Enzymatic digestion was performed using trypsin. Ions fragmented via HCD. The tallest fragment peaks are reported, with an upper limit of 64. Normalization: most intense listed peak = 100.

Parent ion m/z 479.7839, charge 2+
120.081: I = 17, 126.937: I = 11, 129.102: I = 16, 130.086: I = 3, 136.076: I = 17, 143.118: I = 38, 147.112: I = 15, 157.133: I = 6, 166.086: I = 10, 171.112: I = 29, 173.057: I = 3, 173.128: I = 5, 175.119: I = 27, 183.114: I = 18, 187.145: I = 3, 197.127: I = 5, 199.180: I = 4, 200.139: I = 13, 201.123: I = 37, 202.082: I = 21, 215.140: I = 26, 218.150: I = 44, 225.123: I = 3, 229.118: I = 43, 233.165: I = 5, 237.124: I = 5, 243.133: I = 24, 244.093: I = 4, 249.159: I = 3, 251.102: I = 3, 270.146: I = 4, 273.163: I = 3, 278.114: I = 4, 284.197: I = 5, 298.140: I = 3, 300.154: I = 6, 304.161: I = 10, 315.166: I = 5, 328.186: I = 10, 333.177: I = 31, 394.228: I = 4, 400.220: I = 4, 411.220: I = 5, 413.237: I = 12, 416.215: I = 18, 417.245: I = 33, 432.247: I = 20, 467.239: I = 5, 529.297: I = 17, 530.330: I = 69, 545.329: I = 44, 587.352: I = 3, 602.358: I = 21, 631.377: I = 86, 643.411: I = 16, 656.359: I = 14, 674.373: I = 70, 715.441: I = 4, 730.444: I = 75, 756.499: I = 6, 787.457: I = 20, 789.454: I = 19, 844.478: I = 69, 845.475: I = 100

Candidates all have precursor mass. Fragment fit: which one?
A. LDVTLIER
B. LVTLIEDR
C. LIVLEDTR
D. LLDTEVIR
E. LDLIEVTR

Answer: A
Matches (b and y ions) = 9 for A, 2 for B, 2 for C, 2 for D and 4 for E.

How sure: 99%
Labelled peaks: 175.119 = y1, 201.123 = a2, 229.118 = b2, 304.161 = y2, 328.186 = b3, 400.220 = y3-NH3, 411.220 = b4-H2O, 417.245 = y3, 530.330 = y4, 631.377 = y5, 730.444 = y6, 845.475 = y7
Probable second peptide in the scan: LGIELVDAK [z=2] - 147.112 = y1, 171.112 = b2, 218.150 = y2, 284.197 = b3, 333.177 = y3, 413.237 = b4, 432.247 = y4, 545.329 = y5, 674.373 = y6, 787.457 = y7, 844.478 = y8